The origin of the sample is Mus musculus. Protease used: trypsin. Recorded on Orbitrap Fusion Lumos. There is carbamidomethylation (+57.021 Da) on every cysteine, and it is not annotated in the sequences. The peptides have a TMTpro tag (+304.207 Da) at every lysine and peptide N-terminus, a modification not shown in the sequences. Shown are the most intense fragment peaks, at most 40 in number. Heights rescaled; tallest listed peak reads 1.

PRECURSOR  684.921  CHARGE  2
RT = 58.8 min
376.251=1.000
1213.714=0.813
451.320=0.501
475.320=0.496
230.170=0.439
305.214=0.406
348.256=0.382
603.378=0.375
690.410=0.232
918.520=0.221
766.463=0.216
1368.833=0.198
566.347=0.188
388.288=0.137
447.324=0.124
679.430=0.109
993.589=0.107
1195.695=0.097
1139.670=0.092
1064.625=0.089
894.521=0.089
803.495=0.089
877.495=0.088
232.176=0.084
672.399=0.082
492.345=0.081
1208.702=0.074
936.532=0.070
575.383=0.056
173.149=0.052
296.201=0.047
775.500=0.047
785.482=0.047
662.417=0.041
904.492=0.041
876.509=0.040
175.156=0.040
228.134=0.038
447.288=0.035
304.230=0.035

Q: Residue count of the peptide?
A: The peptide is 7 residues long.

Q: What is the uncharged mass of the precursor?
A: The calculation (m/z − 1.00728) × 2 returns 1367.827 Da.

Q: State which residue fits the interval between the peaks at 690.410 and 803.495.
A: A gap of 113.085 fits leucine or isoleucine (L/I), residue mass 113.084.

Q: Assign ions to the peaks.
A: y1 (451.320), y2 (566.347), y3 (679.430), y4 (766.463), y5 (894.521), y6 (993.589), b1 (376.251), b2 (475.320), b3 (603.378), b4 (690.410), b5 (803.495), b6 (918.520), y5-H2O (876.509), y5-NH3 (877.495), b4-H2O (672.399), b5-H2O (785.482), a1 (348.256), a2 (447.324), a3 (575.383), a4 (662.417), a5 (775.500), precursor (1368.833), int VQ (228.134), tag ion (305.214)

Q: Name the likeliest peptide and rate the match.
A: AVQSLDK (prob. 99%)

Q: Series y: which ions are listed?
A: y1, y2, y3, y4, y5 and y6.